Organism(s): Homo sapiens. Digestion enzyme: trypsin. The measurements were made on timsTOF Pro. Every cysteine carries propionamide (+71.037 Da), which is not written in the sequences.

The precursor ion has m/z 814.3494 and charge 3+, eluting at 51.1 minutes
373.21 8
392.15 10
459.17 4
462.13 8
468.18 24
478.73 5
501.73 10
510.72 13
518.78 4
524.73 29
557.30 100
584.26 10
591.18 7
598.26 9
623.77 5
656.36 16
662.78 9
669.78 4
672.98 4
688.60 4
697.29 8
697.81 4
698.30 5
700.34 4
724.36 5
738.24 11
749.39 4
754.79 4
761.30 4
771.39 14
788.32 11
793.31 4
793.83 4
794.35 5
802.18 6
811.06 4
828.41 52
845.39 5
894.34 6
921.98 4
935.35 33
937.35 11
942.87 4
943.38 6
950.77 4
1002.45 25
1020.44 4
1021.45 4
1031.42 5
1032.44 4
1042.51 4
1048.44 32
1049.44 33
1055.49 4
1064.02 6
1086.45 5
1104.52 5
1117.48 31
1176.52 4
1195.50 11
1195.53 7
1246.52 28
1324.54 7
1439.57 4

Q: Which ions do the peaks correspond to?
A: y3 373.21, y5 557.30, y6 656.36, y7 771.39, y8 828.41, y9 1002.45, y9++ 501.73, y10 1117.48, y11 1246.52, y11++ 623.77, y12++ 697.29, y17++ 1020.44, b7 788.32, b8 935.35, b8++ 468.18, b9 1048.44, b9++ 524.73, b10 1195.50, b10++ 598.26, b11 1324.54, b11++ 662.78, b12 1439.57, b16++ 942.87, b8-H2O++ 459.17, b9-NH3 1031.42, int(FED) 392.15, int(DCGD) 462.13, b16++ isotope 943.38, b9 isotope 1049.44

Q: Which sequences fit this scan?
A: DSAQRDDM[Oxidation]IFEDCGDVPSEPK (99%)